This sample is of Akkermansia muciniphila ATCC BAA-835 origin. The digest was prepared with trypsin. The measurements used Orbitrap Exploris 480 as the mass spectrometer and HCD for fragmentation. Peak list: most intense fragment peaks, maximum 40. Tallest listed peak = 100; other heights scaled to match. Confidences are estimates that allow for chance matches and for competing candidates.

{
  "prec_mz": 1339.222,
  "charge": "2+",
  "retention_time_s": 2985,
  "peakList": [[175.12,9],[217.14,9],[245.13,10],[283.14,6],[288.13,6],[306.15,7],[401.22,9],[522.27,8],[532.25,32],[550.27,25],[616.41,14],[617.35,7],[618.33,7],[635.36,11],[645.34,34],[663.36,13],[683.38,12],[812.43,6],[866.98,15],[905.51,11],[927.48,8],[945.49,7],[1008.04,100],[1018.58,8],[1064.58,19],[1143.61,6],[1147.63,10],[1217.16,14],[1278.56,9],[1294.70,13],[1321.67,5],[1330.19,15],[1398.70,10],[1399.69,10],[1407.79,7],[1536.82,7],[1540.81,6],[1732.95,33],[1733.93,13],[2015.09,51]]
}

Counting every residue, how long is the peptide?
Residues: 25.

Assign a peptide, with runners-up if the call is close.
MIFGTLPGGAPVELFELSSDKLTVR
Probability correct: 99%

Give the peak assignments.
175.12  y1
217.14  a2
245.13  b2
283.14  internal-PGGA
288.13  internal-FGT-H2O
306.15  internal-FGT
522.27  a5
532.25  b5-H2O
550.27  b5
616.41  y5
635.36  a6
645.34  b6-H2O
663.36  b6
866.98  y15²⁺
905.51  y8
927.48  b10-H2O
945.49  b10
1008.04  y19²⁺
1018.58  y9
1064.58  y20²⁺
1143.61  y22²⁺
1147.63  y10
1217.16  y23²⁺
1294.70  y11
1330.19  p-H2O²⁺
1407.79  y12
1536.82  y13
1732.95  y15
2015.09  y19

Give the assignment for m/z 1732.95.
m/z 1732.95: y15, the last 15 residues (PVELFELSSDKLTVR), charge 1+.